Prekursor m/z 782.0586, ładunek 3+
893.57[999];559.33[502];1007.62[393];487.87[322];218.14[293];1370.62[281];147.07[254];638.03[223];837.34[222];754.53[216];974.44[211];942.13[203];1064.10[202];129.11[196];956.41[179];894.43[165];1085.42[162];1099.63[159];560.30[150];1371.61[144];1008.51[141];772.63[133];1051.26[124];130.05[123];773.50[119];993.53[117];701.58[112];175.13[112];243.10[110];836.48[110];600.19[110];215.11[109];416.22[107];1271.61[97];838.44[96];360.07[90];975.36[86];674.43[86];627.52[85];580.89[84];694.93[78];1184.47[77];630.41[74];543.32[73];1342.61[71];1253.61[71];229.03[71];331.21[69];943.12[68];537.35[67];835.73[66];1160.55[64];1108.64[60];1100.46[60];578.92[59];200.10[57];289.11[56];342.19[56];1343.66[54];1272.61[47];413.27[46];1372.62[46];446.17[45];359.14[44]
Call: IETGVRQGDEVSVHYDPMIAK
How sure: confident
Modifications: none; Formula: C101H162N28O34S; Error: +0.5 ppm; Intensity explained: 72%; Bond coverage: 13 of 20; Protein match: Methylcrotonoyl-CoA carboxylase subunit alpha, mitochondrial (Mccc1, Q99MR8); Protein positions: 412-432; Species: Mus musculus; Observed mass: 2343.154 Da; Residues whose order the peaks leave open: I1-E2, T3-D9
Peak annotations: [(129.11, "y1-18"), (147.07, "y1"), (200.10, "y2-18"), (215.11, "a2"), (218.14, "y2"), (243.10, "b2"), (331.21, "y3"), (487.87, "y8(2+)"), (537.35, "y9(2+)"), (543.32, "b10(2+)"), (559.33, "y5"), (560.30, "y5+i"), (580.89, "y10(2+)"), (630.41, "y11(2+)"), (674.43, "y6"), (694.93, "y12(2+)"), (701.58, "y19(3+)"), (754.53, "b14(2+)"), (837.34, "y7"), (838.44, "y7+i"), (893.57, "b16(2+)"), (942.13, "b17(2+)"), (956.41, "b9"), (974.44, "y8"), (975.36, "y8+i"), (1007.62, "b18(2+)"), (1064.10, "b19(2+)"), (1085.42, "b10"), (1099.63, "b20(2+)"), (1160.55, "y10"), (1184.47, "b11"), (1253.61, "b12-18"), (1271.61, "b12"), (1272.61, "b12+i"), (1370.62, "b13"), (1371.61, "b13+i")]

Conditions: Enzymatic digestion was performed using trypsin. Instrument: Orbitrap Fusion; fragmentation: HCD. Fragments were measured at unit resolution, so match them within 0.5 m/z.